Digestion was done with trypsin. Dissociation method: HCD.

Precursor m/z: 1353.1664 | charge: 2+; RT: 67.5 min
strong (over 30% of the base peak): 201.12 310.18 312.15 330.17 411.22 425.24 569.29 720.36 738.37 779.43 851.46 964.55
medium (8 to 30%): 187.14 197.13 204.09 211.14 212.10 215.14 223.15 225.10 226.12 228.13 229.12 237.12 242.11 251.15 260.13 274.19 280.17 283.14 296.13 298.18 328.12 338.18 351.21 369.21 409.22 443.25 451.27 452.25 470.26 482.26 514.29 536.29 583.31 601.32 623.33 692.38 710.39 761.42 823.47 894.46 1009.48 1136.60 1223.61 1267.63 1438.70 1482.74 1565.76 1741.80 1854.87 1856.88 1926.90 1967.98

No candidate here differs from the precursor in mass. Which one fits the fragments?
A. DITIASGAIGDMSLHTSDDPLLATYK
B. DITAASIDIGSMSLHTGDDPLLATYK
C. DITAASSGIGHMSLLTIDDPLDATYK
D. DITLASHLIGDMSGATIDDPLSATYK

D: DITLASHLIGDMSGATIDDPLSATYK. The matched b and y ions number 10 for A, 5 for B, 5 for C and 24 for D.

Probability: 0.99
Assigned peaks:
ion	m/z
y2	310.18
y3	411.22
y4	482.26
y5	569.29
y7	779.43
y8	894.46
y9	1009.48
y11	1223.61
y14	1438.70
y17	1741.80
y18	1854.87
y19	1967.98
b2	229.12
b3	330.17
b4	443.25
b5	514.29
b6	601.32
b7	738.37
b8	851.46
b9	964.55
b11	1136.60
b12	1267.63
b15	1482.74
b19	1926.90
y7-H2O	761.42
b3-H2O	312.15
b4-H2O	425.24
b6-H2O	583.31
b7-H2O	720.36
b16-H2O	1565.76
a2	201.12
a7	710.39
a8	823.47
internal-IT-CO	187.14
internal-IT-H2O	197.13
internal-PL	211.14
internal-IT	215.14
internal-HL-CO	223.15
internal-SH	225.10
internal-SAT-H2O	242.11
internal-HL	251.15
internal-SAT	260.13
internal-PLS-H2O	280.17
internal-ASH	296.13
internal-PLS	298.18
internal-DDP	328.12
internal-SHL	338.18
internal-PLSA	369.21
internal-LASH	409.22
internal-SHLI	451.27
internal-PLSAT	470.26